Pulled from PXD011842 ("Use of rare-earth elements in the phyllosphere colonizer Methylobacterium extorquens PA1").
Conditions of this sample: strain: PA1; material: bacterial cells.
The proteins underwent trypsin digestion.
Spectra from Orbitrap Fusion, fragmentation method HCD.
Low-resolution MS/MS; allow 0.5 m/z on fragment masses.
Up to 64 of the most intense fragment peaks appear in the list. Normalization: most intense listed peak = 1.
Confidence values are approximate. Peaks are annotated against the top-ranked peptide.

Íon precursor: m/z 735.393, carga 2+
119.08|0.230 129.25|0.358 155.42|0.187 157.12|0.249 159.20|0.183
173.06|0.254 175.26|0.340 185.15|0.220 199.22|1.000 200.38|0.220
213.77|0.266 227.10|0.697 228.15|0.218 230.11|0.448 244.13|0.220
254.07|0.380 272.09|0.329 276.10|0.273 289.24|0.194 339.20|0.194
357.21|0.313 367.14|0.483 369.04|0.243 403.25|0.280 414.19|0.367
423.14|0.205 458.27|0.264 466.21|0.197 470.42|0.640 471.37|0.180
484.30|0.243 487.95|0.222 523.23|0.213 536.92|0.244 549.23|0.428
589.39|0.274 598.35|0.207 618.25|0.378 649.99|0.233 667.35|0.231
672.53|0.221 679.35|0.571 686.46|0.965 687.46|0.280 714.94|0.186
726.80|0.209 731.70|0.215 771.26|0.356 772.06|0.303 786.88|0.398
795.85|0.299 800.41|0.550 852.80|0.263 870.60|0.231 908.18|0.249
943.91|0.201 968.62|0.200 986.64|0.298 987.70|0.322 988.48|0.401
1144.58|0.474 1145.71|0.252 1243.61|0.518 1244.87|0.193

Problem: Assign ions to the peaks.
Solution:
157.12 y1-H2O
159.20 imm W
175.26 y1
199.22 a2
227.10 b2
403.25 y3
466.21 b5-H2O
484.30 b5
589.39 y5
686.46 y6
687.46 y6 iso1
800.41 y7
986.64 y8
1144.58 y10
1145.71 y10 iso1
1243.61 y11

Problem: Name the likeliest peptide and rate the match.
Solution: {"LIVSAWNPADLDR": "99%"}

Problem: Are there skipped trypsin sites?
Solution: Zero missed sites.

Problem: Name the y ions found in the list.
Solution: y1, y3, y5, y6, y7, y8, y10 and y11.

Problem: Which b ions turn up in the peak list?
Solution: b2 and b5.

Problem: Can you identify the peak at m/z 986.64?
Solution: At m/z 986.64 the ion is y8, which denotes the last 8 residues (WNPADLDR), charge 1+.